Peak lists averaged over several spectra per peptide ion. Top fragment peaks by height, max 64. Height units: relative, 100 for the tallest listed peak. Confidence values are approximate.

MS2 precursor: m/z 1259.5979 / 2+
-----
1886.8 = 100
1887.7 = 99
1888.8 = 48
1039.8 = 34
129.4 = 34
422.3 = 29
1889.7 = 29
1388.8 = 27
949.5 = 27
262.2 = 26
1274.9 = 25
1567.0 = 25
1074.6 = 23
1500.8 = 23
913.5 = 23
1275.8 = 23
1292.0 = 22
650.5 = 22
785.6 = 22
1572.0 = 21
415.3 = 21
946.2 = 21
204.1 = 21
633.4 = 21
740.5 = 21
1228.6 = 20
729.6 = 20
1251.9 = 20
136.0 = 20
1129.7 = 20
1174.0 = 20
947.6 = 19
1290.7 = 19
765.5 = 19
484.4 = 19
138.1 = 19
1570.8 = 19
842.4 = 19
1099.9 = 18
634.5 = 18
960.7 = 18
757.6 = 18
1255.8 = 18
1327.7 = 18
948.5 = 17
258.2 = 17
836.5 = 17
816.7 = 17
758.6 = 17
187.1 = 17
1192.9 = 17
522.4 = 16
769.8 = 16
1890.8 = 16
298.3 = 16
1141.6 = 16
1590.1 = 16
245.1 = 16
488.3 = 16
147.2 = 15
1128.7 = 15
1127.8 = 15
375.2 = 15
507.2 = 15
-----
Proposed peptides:
  TAFTINHYAGDVTYQADQFLDK - 99%
PTMs: none
Chemical formula: C114H164N28O37
Theoretical neutral mass: 2517.1812 Da
Share of listed intensity explained: 26%
Stretches of unproven order: T1-H7, A9-D11, Y14-Q15
Explained peaks: [(129.4, "y1-H2O"), (136.0, "immonium Y"), (147.2, "y1"), (262.2, "y2"), (375.2, "y3"), (522.4, "y4"), (633.4, "y5-NH3"), (650.5, "y5"), (757.6, "a7"), (765.5, "y6"), (785.6, "b7"), (836.5, "y7"), (947.6, "y8-NH3"), (1127.8, "y9"), (1228.6, "y10"), (1290.7, "b12"), (1327.7, "y11"), (1570.8, "y14"), (1572.0, "y14 M+1")]

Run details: The biological material was derived from Zea mays. Fragmentation | HCD. Expect fragment mass errors of up to 0.5 m/z.